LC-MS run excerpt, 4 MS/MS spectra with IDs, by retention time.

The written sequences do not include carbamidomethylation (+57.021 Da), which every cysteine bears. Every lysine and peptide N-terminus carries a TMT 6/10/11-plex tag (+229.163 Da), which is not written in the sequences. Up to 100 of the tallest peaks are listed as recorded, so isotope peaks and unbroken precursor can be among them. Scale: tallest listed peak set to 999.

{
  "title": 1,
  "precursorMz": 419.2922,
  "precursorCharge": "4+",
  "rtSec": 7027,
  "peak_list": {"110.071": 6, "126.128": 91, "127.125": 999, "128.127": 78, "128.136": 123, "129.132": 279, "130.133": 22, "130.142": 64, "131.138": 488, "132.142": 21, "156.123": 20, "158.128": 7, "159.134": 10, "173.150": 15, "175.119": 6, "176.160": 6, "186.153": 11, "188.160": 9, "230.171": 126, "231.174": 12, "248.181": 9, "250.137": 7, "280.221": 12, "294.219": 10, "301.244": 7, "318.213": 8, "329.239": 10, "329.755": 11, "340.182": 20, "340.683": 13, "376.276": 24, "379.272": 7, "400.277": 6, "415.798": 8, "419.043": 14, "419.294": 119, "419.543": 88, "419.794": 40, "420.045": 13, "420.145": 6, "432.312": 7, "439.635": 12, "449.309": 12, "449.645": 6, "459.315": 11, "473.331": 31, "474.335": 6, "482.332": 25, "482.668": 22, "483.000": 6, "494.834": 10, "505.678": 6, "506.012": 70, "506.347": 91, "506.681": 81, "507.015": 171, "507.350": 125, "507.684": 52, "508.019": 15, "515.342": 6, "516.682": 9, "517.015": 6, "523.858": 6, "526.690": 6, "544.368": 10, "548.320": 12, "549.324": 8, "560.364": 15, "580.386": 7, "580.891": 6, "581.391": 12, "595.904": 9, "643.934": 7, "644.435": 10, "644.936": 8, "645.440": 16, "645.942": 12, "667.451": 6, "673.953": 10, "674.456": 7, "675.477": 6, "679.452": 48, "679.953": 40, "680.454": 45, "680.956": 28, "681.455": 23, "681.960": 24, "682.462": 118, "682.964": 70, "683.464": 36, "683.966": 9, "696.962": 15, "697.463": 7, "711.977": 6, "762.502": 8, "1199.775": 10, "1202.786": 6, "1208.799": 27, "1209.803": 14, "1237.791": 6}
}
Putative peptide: KVAKSPK
Posterior probability: 90%
Modified residues: only the fixed ones
Chemical formula: C66[13C]16H144N14[15N]4O17
Precursor mass error: +1.3 ppm
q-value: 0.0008
Precursor neutral mass: 1673.140 Da
Matched peaks:
tag reporter 126.128
tag reporter 127.125
tag reporter 128.127
tag reporter 128.136
tag reporter 129.132
tag reporter 130.133
tag reporter 130.142
tag reporter 131.138
tag reporter M+1 132.142
tag ion 230.171
tag ion M+1 231.174
b1++ 294.219
y1 376.276
b3++ 379.272
parent++++ 419.294
parent++++ M+1 419.543
parent++++ M+2 419.794
parent++++ M+3 420.045
y4++ 459.315
y2 473.331
y2 M+1 474.335
y5++ 494.834
y6++ 544.368
y3 560.364

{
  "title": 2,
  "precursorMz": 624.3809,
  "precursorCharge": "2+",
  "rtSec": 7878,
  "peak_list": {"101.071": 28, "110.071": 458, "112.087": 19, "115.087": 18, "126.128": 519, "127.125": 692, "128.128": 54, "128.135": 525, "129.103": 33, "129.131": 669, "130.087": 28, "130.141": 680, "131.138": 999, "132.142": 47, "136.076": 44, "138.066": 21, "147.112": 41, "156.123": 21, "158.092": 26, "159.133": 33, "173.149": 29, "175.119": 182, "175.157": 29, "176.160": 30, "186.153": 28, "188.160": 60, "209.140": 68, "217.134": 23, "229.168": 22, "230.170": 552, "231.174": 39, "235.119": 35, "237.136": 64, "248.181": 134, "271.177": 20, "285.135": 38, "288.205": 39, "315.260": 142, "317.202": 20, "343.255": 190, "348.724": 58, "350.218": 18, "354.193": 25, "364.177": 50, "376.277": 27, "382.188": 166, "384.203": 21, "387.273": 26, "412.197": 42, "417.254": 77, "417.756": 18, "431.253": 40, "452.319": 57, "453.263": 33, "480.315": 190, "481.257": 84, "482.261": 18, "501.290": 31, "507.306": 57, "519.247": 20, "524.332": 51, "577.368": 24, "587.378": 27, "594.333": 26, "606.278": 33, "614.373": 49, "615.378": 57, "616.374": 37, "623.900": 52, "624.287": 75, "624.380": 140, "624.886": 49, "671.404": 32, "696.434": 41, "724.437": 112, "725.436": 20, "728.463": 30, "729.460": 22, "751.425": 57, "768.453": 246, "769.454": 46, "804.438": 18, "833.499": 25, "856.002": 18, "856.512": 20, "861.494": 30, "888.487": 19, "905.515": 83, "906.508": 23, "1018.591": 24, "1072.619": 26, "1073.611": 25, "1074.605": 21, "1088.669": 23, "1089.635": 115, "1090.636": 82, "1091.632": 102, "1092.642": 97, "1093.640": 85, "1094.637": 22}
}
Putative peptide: LHPFHVIR
Posterior probability: 99%
Modified residues: only the fixed ones
Chemical formula: C57[13C]4H95N16[15N]O11
Precursor mass error: -2.3 ppm
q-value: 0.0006
Precursor neutral mass: 1246.747 Da
Matched peaks:
imm. H 110.071
imm. R-NH3 112.087
tag reporter 126.128
tag reporter 127.125
tag reporter 128.128
tag reporter 128.135
tag reporter 129.131
tag reporter 130.141
tag reporter 131.138
tag reporter M+1 132.142
y1-NH3 158.092
y1 175.119
internal HV-CO 209.140
tag ion 230.170
tag ion M+1 231.174
internal HP 235.119
internal HV 237.136
y2-NH3 271.177
internal FH 285.135
y2 288.205
a1 315.260
b1 343.255
internal HVI 350.218
internal HPF 382.188
internal FHV 384.203
y3 387.273
b5++ 431.253
a2 452.319
y7++ 453.263
b2 480.315
internal PFHV 481.257
internal PFHV M+1 482.261
y4-NH3 507.306
internal HPFH 519.247
y4 524.332
b3 577.368
parent-H2O++ 615.378
y5 671.404
b4 724.437
b4 M+1 725.436
y6-NH3 751.425
y6 768.453
y6 M+1 769.454
a5 833.499
b5 861.494
y7-NH3 888.487
y7 905.515

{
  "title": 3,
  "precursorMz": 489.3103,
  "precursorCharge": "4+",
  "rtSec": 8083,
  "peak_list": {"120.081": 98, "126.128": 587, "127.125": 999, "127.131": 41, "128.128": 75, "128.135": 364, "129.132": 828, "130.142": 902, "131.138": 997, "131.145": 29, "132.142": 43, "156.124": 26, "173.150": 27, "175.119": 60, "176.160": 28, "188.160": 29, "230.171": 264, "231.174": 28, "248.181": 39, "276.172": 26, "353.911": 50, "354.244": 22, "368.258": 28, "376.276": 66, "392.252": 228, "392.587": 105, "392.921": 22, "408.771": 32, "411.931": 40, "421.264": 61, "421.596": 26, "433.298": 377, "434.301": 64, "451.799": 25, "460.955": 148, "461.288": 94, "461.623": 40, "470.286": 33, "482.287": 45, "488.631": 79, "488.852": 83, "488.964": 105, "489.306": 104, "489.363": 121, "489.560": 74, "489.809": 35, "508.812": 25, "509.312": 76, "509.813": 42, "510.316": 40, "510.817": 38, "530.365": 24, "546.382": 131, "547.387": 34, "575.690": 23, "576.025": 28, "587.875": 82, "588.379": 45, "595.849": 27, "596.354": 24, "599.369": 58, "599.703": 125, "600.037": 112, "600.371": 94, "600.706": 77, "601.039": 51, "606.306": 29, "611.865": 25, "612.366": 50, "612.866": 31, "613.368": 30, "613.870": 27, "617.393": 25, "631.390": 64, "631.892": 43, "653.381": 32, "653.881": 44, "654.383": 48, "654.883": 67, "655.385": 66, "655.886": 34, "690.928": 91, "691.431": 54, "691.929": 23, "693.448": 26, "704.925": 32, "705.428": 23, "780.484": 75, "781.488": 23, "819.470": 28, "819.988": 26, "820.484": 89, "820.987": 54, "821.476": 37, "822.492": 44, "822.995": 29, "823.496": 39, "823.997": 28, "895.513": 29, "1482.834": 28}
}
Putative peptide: KKDDSFLGK
Posterior probability: 99%
Modified residues: only the fixed ones
Chemical formula: C78[13C]16H156N16[15N]4O23
Precursor mass error: +2.6 ppm
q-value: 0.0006
Precursor neutral mass: 1953.212 Da
Matched peaks:
imm. F 120.081
tag reporter 126.128
tag reporter 127.125
tag reporter 127.131
tag reporter 128.128
tag reporter 128.135
tag reporter 129.132
tag reporter 130.142
tag reporter 131.138
tag reporter 131.145
tag reporter M+1 132.142
tag ion 230.171
tag ion M+1 231.174
b3+++ 353.911
b3+++ M+1 354.244
y1 376.276
b4+++ 392.252
b4+++ M+1 392.587
b4+++ M+2 392.921
b5+++ 421.264
b5+++ M+1 421.596
y2 433.298
y2 M+1 434.301
b6+++ 470.286
b3++ 530.365
y3 546.382
y3 M+1 547.387
b4++ 587.875
b4++ M+1 588.379
b5++ 631.390
b5++ M+1 631.892
y4 693.448
b6++ 704.925
b6++ M+1 705.428
y5 780.484
y5 M+1 781.488
y6 895.513

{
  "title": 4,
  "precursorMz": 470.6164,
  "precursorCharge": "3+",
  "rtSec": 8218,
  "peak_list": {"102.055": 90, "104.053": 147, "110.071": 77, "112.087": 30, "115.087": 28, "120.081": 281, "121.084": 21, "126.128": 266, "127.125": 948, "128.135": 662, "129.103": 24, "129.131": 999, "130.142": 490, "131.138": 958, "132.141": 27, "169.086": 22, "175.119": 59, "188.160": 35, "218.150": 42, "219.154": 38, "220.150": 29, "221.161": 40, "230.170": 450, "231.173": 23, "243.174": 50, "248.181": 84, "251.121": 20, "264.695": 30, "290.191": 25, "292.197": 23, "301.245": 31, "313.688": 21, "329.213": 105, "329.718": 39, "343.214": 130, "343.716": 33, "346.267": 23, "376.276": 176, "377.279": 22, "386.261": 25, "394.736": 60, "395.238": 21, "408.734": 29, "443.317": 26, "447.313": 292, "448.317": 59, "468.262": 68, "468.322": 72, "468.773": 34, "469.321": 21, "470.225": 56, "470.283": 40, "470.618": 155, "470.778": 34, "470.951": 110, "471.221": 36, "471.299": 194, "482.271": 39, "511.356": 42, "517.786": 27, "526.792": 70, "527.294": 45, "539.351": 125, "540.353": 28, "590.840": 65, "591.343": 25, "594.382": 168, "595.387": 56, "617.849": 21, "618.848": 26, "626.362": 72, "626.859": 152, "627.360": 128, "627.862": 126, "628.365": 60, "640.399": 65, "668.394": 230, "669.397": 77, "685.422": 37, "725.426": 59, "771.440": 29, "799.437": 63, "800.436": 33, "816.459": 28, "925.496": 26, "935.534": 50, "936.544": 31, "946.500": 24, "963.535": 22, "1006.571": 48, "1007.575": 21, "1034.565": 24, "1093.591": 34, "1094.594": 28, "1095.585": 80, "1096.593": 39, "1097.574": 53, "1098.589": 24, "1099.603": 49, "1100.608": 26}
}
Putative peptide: VRAEMFAK
Posterior probability: 99%
Modified residues: only the fixed ones
Chemical formula: C58[13C]8H110N14[15N]2O15S
Precursor mass error: +0.5 ppm
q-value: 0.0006
Precursor neutral mass: 1408.827 Da
Matched peaks:
imm. E 102.055
imm. M 104.053
imm. R-NH3 112.087
imm. F 120.081
imm. F M+1 121.084
tag reporter 126.128
tag reporter 127.125
tag reporter 128.135
tag reporter 129.131
tag reporter 130.142
tag reporter 131.138
tag reporter M+1 132.141
tag ion 230.170
tag ion M+1 231.173
b2++ 243.174
a1 301.245
b4++ 343.214
b4++ M+1 343.716
y1 376.276
y1 M+1 377.279
b5++ 408.734
y2 447.313
y2 M+1 448.317
parent+++ 470.618
parent+++ M+1 470.951
b6++ 482.271
b7++ 517.786
b3-NH3 539.351
b3-NH3 M+1 540.353
y3 594.382
y3 M+1 595.387
b4-NH3 668.394
b4-NH3 M+1 669.397
b4 685.422
y4 725.426
b5-NH3 799.437
b5-NH3 M+1 800.436
b5 816.459
y6 925.496
a6 935.534
a6 M+1 936.544
b6-NH3 946.500
b6 963.535
a7 1006.571
a7 M+1 1007.575
b7 1034.565

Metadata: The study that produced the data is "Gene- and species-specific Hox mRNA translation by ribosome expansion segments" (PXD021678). Sample source (organism): Mus musculus. The study asks how a stem-loop in the 5' UTR of mouse Hoxa9 mRNA recruits ribosomes through rRNA expansion segment ES9S. RNA-protein complexes were pulled down with 4xS1m-aptamer fusion RNAs (Hoxa9 elements P3 and P4 in C3H/10T1/2 cell lysate; Hoxa9 IRES180 and an unrelated viral IRES in E11.5 embryo lysate) against an aptamer-only control, and quantified by TMT 6plex. Digested with trypsin. These are HCD spectra acquired on LTQ Orbitrap Elite.